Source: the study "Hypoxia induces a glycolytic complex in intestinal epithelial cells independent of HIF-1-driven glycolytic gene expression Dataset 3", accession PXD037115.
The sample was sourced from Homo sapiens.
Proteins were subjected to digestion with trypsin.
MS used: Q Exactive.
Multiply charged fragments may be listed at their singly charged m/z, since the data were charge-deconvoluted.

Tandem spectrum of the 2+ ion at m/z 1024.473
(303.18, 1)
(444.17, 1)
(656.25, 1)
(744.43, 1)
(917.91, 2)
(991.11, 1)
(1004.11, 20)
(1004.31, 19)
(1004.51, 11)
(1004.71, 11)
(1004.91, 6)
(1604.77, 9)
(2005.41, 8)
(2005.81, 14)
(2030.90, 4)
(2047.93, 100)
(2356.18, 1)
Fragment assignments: y6 (744.43) | y14 (1604.77) | y16++ +DD (917.91) | b4 (444.17) | b6 +PD (656.25) | parent (2047.93)
Matches:
1) NVDDPDAANYNDINDVKR (confidence 0.60)
2) something unlisted (confidence 0.40)